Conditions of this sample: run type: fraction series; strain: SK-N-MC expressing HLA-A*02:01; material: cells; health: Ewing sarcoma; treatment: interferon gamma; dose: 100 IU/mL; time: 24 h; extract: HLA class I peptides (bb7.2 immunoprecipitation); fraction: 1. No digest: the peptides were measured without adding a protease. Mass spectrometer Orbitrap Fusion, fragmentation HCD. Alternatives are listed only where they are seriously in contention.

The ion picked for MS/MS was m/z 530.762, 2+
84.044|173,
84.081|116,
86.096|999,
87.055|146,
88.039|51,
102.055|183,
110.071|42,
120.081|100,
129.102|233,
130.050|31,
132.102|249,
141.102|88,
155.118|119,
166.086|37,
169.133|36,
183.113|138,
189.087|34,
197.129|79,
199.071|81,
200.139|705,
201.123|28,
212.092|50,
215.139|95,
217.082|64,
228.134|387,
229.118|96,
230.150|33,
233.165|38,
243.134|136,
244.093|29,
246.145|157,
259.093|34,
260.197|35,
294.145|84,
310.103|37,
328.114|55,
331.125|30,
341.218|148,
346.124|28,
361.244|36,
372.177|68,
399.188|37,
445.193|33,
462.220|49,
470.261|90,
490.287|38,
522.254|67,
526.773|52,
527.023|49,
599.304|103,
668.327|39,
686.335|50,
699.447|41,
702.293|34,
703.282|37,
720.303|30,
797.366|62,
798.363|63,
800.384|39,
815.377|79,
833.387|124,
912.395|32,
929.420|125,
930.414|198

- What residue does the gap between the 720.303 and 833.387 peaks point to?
  Spacing 113.084 -> leucine or isoleucine (L/I), residue mass 113.084.

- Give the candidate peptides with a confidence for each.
  - NILEESENL (0.99)

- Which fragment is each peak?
  84.044 imm E-H2O | 86.096 imm L/I | 87.055 a1 | 102.055 imm E | 132.102 y1 | 189.087 ES-CO internal | 199.071 ES-H2O internal | 200.139 a2 | 215.139 LE-CO internal | 217.082 ES internal | 228.134 b2 | 229.118 y2-NH3 | 243.134 LE internal | 244.093 EN internal | 246.145 y2 | 259.093 EE internal | 328.114 EES-H2O internal | 331.125 SEN internal | 341.218 b3 | 346.124 EES internal | 372.177 LEE internal | 445.193 y4-NH3 | 462.220 y4 | 470.261 b4 | 599.304 b5 | 668.327 b6-H2O | 686.335 b6 | 702.293 y6-H2O | 703.282 y6-NH3 | 720.303 y6 | 797.366 b7-H2O | 798.363 b7-H2O 13C | 815.377 b7 | 833.387 y7 | 912.395 b8-NH3 | 929.420 b8

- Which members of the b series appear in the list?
  b2, b3, b4, b5, b6, b7 and b8.

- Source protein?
  Eukaryotic translation initiation factor 3 subunit C-like protein (EIF3CL, B5ME19), residues 424 to 432; number of other genes with the same peptide: 1.

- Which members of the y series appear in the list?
  y1, y2, y4, y6 and y7.

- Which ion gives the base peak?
  The signal at m/z 86.096 corresponds to imm L/I, namely the immonium ion of leucine or isoleucine.